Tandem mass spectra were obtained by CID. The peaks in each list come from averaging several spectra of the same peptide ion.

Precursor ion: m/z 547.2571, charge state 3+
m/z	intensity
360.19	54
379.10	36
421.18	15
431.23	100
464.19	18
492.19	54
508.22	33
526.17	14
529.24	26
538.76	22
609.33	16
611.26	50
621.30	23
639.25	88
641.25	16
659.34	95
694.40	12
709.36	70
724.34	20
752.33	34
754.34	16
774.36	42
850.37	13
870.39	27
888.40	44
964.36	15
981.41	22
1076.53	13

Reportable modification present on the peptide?
Yes, it is modified: carbamidomethylation on C3.

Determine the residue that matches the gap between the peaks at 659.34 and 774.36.
Spacing 115.02 -> aspartate (D), residue mass 115.03.

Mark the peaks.
360.19 [y(4)]; 431.23 [y(5)]; 659.34 [y(7)]; 774.36 [y(8)]; 888.40 [y(9)]; 379.10 [b(3)]; 492.19 [b(4)]; 639.25 [b(5)]; 752.33 [b(6)]; 981.41 [b(8)]; 529.24 [y(6)-NH3]; 870.39 [y(9)-H2O]; 964.36 [b(8)-NH3]; 464.19 [a(4)]; 611.26 [a(5)]; 724.34 [a(6)]; 421.18 [internal-C[Carbamidomethyl]LF]; 508.22 [internal-SC[Carbamidomethyl]LF]

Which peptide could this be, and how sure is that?
MSC[Carbamidomethyl]LFINDLDAGAGR [almost certain]

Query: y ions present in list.
y4, y5, y7, y8 and y9.

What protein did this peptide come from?
Ribulose bisphosphate carboxylase/oxygenase activase, chloroplastic (RCA1, Q9ZT00), residues 218 to 232.

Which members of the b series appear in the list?
b3, b4, b5, b6 and b8.

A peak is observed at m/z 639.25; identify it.
Peak m/z 639.25 -> b(5): the first 5 residues (MSCLF), charge 1+.